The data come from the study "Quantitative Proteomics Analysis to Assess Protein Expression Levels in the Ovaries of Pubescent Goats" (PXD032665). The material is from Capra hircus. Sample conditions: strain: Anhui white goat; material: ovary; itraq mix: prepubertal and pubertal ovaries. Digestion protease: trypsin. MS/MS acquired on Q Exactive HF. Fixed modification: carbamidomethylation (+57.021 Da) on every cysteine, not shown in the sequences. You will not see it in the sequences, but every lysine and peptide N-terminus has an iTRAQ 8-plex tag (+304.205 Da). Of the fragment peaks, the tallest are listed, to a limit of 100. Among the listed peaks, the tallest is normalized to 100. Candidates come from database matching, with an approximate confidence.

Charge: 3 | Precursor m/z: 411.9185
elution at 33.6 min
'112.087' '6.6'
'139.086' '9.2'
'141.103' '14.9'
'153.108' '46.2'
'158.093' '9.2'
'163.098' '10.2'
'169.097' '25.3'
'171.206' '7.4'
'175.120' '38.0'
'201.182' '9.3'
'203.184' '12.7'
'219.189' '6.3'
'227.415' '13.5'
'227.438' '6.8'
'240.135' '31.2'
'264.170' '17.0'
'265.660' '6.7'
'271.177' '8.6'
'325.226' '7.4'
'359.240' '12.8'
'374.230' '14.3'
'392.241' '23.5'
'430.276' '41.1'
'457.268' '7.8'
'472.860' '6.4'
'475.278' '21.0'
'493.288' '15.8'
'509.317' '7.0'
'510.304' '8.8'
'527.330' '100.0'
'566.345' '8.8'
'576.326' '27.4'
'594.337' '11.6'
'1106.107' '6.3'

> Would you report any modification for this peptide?
No reportable modification.

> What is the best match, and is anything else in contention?
STTLPAAIR, 0.99

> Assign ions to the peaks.
y5 = 527.330, y4 = 430.276, y1 = 175.120, int(PAA) = 240.135, b3-H2O = 576.326, int(PA) = 169.097, b1 = 392.241, b2-H2O = 475.278, y5^2 = 264.170, b2 = 493.288, int(PA-CO) = 141.103, y3 = 359.240, b3 = 594.337, y1-NH3 = 158.093, y5-NH3 = 510.304, a3 = 566.345, y2-NH3 = 271.177, Imm-R-NH3 = 112.087

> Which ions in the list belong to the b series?
b1, b2 and b3.